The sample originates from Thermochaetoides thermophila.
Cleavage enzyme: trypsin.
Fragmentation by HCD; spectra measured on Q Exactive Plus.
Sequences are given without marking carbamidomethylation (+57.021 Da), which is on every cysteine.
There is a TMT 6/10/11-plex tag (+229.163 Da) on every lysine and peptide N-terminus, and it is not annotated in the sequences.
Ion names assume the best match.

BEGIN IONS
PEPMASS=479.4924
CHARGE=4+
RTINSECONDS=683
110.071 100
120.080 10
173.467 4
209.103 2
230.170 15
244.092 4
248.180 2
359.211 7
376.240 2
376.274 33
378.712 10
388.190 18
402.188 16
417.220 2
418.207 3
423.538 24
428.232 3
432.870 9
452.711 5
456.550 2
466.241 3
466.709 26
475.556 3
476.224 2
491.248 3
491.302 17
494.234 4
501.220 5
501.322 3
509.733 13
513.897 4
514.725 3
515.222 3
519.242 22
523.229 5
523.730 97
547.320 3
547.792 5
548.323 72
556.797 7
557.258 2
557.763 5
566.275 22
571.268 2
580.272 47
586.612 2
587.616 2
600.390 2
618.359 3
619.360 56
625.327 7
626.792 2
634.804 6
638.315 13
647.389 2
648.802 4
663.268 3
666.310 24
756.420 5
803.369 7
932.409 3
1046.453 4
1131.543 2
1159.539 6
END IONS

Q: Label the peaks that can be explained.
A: 376.274 (y1) | 491.302 (y2) | 548.323 (y3) | 619.360 (y4) | 756.420 (y5) | 378.712 (y5²⁺) | 556.797 (y8²⁺) | 625.327 (y9²⁺) | 417.220 (y9³⁺) | 466.241 (y10³⁺) | 359.211 (b1) | 519.242 (b2) | 666.310 (b3) | 803.369 (b4) | 402.188 (b4²⁺) | 932.409 (b5) | 466.709 (b5²⁺) | 1046.453 (b6) | 523.730 (b6²⁺) | 1159.539 (b7) | 580.272 (b7²⁺) | 648.802 (b8²⁺) | 432.870 (b8³⁺) | 456.550 (b9³⁺) | 475.556 (b10³⁺) | 513.897 (b11³⁺) | 547.792 (y8-H2O²⁺) | 514.725 (b6-H2O²⁺) | 515.222 (b6-NH3²⁺) | 571.268 (b7-H2O²⁺) | 491.248 (a2) | 638.315 (a3) | 1131.543 (a7) | 209.103 (int(HA)) | 244.092 (int(EN)) | 494.234 (int(HENL)) | 110.071 (imm H) | 120.080 (imm F) | 230.170 (tag ion)

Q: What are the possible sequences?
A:
#1 ECFHENLHAGDK	0.99

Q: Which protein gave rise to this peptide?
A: GOLD domain-containing protein (CTHT_0058050, G0SCQ4, Chaetomium thermophilum), residues 30 to 41.

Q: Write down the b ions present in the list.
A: b1, b2, b3, b4, b5, b6, b7, b8, b9, b10 and b11.

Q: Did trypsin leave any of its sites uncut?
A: Missed cleavages: none.